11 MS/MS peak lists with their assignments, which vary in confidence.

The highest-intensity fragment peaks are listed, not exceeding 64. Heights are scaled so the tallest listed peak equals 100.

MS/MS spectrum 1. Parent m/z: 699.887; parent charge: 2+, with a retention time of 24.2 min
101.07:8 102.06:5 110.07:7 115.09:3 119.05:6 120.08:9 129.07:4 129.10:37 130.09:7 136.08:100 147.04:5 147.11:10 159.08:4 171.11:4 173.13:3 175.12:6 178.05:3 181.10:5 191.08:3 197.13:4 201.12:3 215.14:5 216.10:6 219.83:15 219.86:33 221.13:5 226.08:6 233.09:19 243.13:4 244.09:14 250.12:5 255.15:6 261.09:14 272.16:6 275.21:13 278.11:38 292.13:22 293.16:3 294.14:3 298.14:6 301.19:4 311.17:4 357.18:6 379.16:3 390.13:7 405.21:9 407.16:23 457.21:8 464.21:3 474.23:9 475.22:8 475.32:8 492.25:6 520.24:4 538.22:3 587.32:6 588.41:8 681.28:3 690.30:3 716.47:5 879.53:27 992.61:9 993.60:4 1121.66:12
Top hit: YNEIYQLSIKK [0.99]
Monoisotopic mass: 1397.7555 Da | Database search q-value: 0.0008 | From protein: phosphatidylinositol 3-kinase (PF3D7_0515300, Q8I3V5)
Matched peaks: 147.11 = y1, 275.21 = y2, 475.32 = y4, 588.41 = y5, 716.47 = y6, 879.53 = y7, 992.61 = y8, 1121.66 = y9, 278.11 = b2, 407.16 = b3, 520.24 = b4, 129.10 = y1-H2O, 130.09 = y1-NH3, 261.09 = b2-NH3, 390.13 = b3-NH3, 250.12 = a2, 379.16 = a3, 492.25 = a4, 173.13 = LS-CO internal, 201.12 = LS internal, 215.14 = EI-CO internal, 216.10 = NE-CO internal, 226.08 = NE-H2O internal, 243.13 = EI internal, 244.09 = NE internal, 292.13 = YQ internal, 357.18 = NEI internal, 405.21 = IYQ internal, 101.07 = Imm-Q, 102.06 = Imm-E, 136.08 = Imm-Y

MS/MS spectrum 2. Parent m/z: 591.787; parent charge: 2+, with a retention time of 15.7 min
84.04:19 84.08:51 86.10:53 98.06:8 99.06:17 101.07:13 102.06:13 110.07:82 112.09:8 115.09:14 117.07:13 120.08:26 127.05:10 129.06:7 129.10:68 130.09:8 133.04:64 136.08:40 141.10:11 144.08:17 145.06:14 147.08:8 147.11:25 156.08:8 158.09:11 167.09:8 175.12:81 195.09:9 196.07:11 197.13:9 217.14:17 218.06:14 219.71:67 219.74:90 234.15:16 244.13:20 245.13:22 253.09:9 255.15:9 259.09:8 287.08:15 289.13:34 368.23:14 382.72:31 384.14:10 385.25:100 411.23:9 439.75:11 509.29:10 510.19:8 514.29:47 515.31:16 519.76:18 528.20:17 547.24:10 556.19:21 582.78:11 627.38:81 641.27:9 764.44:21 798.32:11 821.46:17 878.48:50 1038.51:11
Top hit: GSC(+57.02)GGHLEPLR [0.99]
Monoisotopic mass: 1181.5611 Da | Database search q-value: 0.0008 | From protein: S-adenosylmethionine synthase (PF3D7_0922200, Q7K6A4)
Matched peaks: 175.12 = y1, 385.25 = y3, 514.29 = y4, 627.38 = y5, 764.44 = y6, 382.72 = y6++, 821.46 = y7, 411.23 = y7++, 878.48 = y8, 439.75 = y8++, 1038.51 = y9, 519.76 = y9++, 145.06 = b2, 556.19 = b6, 798.32 = b8, 158.09 = y1-NH3, 368.23 = y3-NH3, 127.05 = b2-H2O, 287.08 = b3-H2O, 117.07 = a2, 528.20 = a6, 582.78 = prec-H2O++, 167.09 = GH-CO internal, 195.09 = GH internal, 218.06 = C(+57.02)G internal, 84.04 = Imm-E-H2O, 86.10 = Imm-L/I, 102.06 = Imm-E, 110.07 = Imm-H, 112.09 = Imm-R-NH3, 133.04 = Imm-C(cam)

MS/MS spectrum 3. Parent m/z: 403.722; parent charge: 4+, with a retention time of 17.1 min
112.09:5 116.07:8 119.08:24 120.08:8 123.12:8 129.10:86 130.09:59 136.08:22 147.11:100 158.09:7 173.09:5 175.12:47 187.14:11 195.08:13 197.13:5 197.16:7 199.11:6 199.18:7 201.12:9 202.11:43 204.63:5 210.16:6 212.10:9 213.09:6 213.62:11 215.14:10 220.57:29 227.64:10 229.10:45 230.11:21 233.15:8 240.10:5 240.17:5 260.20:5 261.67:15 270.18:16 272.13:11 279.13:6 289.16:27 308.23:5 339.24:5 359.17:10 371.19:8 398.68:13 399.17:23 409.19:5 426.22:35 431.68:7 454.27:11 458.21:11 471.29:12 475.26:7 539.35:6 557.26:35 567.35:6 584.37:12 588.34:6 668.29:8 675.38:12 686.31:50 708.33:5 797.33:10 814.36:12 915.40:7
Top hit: KKVDILTQEMHNR [0.99]
Monoisotopic mass: 1610.8563 Da | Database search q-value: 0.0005 | From protein: RNA helicase (PF3D7_1468700, Q8IKF0)
Matched peaks: 175.12 = y1, 289.16 = y2, 426.22 = y3, 213.62 = y3++, 557.26 = y4, 279.13 = y4++, 686.31 = y5, 814.36 = y6, 458.21 = y7++, 129.10 = b2++, 471.29 = b4, 584.37 = b5, 158.09 = y1-NH3, 272.13 = y2-NH3, 409.19 = y3-NH3, 668.29 = y5-H2O, 797.33 = y6-NH3, 398.68 = y6-H2O++, 399.17 = y6-NH3++, 240.17 = b2-NH3, 339.24 = b3-NH3, 454.27 = b4-NH3, 227.64 = b4-NH3++, 567.35 = b5-NH3, 187.14 = LT-CO internal, 197.13 = LT-H2O internal, 212.10 = TQ-H2O internal, 215.14 = LT internal, 230.11 = TQ internal, 112.09 = Imm-R-NH3

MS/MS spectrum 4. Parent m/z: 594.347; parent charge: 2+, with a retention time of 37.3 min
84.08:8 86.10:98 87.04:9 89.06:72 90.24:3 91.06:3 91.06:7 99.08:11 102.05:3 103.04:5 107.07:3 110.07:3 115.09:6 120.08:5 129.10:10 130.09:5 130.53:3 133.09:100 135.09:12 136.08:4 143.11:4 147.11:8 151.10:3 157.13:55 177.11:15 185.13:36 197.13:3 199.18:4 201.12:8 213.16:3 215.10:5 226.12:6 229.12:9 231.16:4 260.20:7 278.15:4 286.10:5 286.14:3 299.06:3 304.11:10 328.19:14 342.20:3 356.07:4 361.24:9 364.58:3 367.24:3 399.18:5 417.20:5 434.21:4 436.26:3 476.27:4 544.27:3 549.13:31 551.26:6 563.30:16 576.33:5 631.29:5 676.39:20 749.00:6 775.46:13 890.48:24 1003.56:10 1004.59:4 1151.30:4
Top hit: ALIDVISDTLK [0.99]
Monoisotopic mass: 1186.6809 Da | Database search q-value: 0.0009 | From protein: Endoplasmin, putative (PF3D7_1222300, Q8I0V4)
Matched peaks: 147.11 = y1, 260.20 = y2, 361.24 = y3, 476.27 = y4, 563.30 = y5, 676.39 = y6, 775.46 = y7, 890.48 = y8, 1003.56 = y9, 185.13 = b2, 129.10 = y1-H2O, 130.09 = y1-NH3, 157.13 = a2, 286.10 = SDT-H2O internal, 304.11 = SDT internal, 328.19 = IDV internal, 342.20 = LID internal, 417.20 = ISDT internal, 84.08 = Imm-K-NH3, 86.10 = Imm-L/I

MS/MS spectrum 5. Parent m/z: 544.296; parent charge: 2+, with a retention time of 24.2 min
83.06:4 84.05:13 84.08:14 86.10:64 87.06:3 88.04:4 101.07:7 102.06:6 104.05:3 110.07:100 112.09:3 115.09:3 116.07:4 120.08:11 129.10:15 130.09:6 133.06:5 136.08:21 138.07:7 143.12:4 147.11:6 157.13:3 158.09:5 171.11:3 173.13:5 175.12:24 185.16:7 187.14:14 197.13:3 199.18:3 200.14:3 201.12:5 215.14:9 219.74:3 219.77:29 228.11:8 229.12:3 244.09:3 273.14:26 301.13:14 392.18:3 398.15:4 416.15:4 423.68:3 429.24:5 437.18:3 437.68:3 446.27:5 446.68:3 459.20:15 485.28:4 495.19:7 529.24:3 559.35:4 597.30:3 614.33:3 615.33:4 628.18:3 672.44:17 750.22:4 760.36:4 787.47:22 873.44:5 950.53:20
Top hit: HYDLITGIR [0.99]
Monoisotopic mass: 1086.5822 Da | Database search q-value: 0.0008 | From protein: Eukaryotic translation initiation factor 4E (PF3D7_0315100, O97266)
Matched peaks: 175.12 = y1, 446.27 = y4, 559.35 = y5, 672.44 = y6, 787.47 = y7, 950.53 = y8, 301.13 = b2, 416.15 = b3, 529.24 = b4, 158.09 = y1-NH3, 429.24 = y4-NH3, 398.15 = b3-H2O, 273.14 = a2, 143.12 = GI-CO internal, 171.11 = GI internal, 187.14 = IT-CO internal, 197.13 = IT-H2O internal, 201.12 = DL-CO internal, 215.14 = IT internal, 229.12 = DL internal, 392.18 = YDL internal, 86.10 = Imm-L/I, 88.04 = Imm-D, 110.07 = Imm-H, 112.09 = Imm-R-NH3, 136.08 = Imm-Y

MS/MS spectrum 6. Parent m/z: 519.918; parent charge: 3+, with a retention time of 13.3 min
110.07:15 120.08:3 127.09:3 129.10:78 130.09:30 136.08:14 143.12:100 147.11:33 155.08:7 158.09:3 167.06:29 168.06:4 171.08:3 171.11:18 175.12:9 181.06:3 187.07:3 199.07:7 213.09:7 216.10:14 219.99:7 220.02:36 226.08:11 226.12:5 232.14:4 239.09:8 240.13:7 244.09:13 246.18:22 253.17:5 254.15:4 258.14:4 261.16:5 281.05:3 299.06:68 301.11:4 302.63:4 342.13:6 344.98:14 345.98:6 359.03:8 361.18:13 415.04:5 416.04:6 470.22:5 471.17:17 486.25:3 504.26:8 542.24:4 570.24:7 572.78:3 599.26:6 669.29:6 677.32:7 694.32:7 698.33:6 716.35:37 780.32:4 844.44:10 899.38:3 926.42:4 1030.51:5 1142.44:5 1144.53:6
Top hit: AVNENGEKPDEEVK [0.99]
Monoisotopic mass: 1556.7318 Da | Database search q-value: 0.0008 | From protein: DNA/RNA-binding protein ALBA4 (ALBA4, A0A5K1K8Y8)
Matched peaks: 147.11 = y1, 246.18 = y2, 504.26 = y4, 716.35 = y6, 844.44 = y7, 1030.51 = y9, 1144.53 = y10, 572.78 = y10++, 694.32 = y12++, 171.11 = b2, 470.22 = b9++, 129.10 = y1-H2O, 130.09 = y1-NH3, 486.25 = y4-H2O, 698.33 = y6-H2O, 143.12 = a2, 301.11 = ENG internal, 342.13 = PDE internal, 471.17 = PDEE internal, 570.24 = PDEEV internal

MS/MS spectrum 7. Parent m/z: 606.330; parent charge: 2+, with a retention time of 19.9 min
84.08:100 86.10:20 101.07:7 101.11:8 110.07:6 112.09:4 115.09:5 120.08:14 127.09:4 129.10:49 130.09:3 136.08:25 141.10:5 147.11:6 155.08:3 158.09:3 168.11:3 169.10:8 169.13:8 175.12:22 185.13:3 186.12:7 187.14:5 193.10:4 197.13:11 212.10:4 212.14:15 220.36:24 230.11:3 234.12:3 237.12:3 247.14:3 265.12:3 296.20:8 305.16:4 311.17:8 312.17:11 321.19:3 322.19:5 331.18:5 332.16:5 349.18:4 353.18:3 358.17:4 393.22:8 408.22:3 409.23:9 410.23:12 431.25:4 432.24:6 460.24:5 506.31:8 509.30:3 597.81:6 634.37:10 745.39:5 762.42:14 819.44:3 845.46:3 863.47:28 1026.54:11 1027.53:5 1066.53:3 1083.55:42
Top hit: KGYTQQLAFR [0.99]
Monoisotopic mass: 1210.6459 Da | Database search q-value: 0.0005 | From protein: Complement C3 (C3, Q2UVX4)
Matched peaks: 175.12 = y1, 322.19 = y2, 393.22 = y3, 506.31 = y4, 634.37 = y5, 762.42 = y6, 863.47 = y7, 432.24 = y7++, 1026.54 = y8, 1083.55 = y9, 186.12 = b2, 349.18 = b3, 819.44 = b7, 158.09 = y1-NH3, 305.16 = y2-NH3, 745.39 = y6-NH3, 845.46 = y7-H2O, 1066.53 = y9-NH3, 168.11 = b2-H2O, 169.10 = b2-NH3, 331.18 = b3-H2O, 332.16 = b3-NH3, 101.11 = a1, 321.19 = a3, 597.81 = prec-NH3++, 185.13 = LA internal, 212.10 = TQ-H2O internal, 230.11 = TQ internal, 237.12 = YT-CO internal, 265.12 = YT internal, 358.17 = TQQ internal, 84.08 = Imm-K-NH3, 86.10 = Imm-L/I, 101.07 = Imm-Q, 112.09 = Imm-R-NH3, 120.08 = Imm-F, 136.08 = Imm-Y

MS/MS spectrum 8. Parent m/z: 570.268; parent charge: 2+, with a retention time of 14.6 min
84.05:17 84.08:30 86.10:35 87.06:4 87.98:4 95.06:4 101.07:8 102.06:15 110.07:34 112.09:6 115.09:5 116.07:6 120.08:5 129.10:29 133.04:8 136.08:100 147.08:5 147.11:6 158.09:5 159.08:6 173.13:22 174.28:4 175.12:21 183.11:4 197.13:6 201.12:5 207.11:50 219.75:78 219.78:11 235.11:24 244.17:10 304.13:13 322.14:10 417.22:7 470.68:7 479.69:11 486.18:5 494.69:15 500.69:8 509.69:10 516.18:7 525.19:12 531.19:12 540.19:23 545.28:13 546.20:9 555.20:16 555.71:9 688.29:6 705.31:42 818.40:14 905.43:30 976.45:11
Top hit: YASIC(+57.02)QQNR [0.99]
Monoisotopic mass: 1138.5189 Da | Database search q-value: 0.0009 | From protein: Fructose-bisphosphate aldolase (FBPA, Q7KQL9)
Matched peaks: 175.12 = y1, 417.22 = y3, 545.28 = y4, 705.31 = y5, 818.40 = y6, 905.43 = y7, 235.11 = b2, 322.14 = b3, 158.09 = y1-NH3, 688.29 = y5-NH3, 304.13 = b3-H2O, 207.11 = a2, 159.08 = AS internal, 173.13 = SI-CO internal, 183.11 = SI-H2O internal, 201.12 = SI internal, 84.05 = Imm-Q-NH3, 86.10 = Imm-L/I, 87.06 = Imm-N, 101.07 = Imm-Q, 112.09 = Imm-R-NH3, 133.04 = Imm-C(cam), 136.08 = Imm-Y

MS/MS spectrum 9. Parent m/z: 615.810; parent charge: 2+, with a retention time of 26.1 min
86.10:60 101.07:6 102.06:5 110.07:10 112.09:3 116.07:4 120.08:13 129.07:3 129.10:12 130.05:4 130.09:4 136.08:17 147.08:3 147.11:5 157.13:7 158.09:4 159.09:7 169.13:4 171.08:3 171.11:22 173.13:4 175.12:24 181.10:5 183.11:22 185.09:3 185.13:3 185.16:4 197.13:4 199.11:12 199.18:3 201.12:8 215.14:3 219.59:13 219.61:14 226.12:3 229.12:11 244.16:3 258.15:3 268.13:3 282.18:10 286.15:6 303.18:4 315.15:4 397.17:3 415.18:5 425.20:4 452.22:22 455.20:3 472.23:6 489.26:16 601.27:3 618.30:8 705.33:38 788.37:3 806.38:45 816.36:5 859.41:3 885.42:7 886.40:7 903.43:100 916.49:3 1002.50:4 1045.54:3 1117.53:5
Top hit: unknown

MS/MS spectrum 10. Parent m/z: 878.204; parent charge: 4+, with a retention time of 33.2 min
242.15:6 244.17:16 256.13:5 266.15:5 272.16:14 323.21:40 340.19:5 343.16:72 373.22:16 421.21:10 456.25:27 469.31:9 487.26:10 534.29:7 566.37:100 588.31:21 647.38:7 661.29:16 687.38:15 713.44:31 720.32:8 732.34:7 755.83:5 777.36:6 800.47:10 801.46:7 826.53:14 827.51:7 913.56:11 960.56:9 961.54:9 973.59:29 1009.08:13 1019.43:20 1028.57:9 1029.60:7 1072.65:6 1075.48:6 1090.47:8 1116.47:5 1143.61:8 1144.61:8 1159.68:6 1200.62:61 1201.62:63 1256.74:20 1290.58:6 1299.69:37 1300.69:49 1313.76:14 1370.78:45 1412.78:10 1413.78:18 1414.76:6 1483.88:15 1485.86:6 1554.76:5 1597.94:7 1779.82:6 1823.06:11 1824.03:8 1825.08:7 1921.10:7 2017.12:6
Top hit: unidentified

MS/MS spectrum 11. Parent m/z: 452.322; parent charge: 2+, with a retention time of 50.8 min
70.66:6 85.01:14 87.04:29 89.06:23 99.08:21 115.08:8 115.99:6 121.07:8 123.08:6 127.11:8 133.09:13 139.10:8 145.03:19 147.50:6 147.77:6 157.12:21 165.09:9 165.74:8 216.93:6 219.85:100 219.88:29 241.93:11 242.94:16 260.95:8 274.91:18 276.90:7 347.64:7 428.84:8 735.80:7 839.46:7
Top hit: no reliable match

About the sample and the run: Sample from Plasmodium falciparum 3D7. The sample: treatment: Myc-Trap immunoprecipitation; extract: anti-Myc immunoprecipitate eluate. Digested with trypsin. The instrument in this experiment was Q Exactive HF; ions were fragmented by HCD.